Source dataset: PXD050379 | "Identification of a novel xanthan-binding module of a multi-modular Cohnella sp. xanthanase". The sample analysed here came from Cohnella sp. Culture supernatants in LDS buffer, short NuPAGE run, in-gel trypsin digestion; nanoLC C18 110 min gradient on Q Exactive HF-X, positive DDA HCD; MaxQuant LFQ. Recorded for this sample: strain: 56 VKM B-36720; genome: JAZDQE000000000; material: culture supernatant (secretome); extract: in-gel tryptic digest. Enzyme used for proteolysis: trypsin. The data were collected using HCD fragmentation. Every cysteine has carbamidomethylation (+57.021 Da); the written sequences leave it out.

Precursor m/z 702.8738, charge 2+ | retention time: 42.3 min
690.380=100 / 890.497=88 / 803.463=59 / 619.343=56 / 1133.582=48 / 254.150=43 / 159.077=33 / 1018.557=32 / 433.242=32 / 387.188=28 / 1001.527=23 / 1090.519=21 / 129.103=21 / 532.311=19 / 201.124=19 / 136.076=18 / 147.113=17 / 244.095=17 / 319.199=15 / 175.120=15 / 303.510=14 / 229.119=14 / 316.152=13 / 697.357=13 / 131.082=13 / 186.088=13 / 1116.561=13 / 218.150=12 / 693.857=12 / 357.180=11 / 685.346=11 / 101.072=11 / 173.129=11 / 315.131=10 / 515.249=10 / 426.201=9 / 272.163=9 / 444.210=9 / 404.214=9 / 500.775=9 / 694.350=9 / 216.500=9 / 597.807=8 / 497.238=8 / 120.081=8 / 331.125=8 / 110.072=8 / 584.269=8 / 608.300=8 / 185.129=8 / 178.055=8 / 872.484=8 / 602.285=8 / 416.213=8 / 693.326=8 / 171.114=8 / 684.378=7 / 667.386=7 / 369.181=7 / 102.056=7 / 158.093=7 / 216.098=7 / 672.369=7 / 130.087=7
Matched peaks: 101.072 imm. Q | 102.056 imm. E | 120.081 imm. F | 129.103 y1-H2O | 130.087 y1-NH3 | 147.113 y1 | 201.124 y2-NH3 | 218.150 y2 | 272.163 y3-NH3 | 387.188 y4-NH3 | 404.214 b3 | 515.249 b4-NH3 | 693.857 p-H2O^2 | 694.350 p-NH3^2 | 872.484 b7 | 1001.527 b8 | 1116.561 b9
Putative IDs:
- (ac)-TFLQVQIEDAAK - leaning
Precursor neutral mass: 1403.733 Da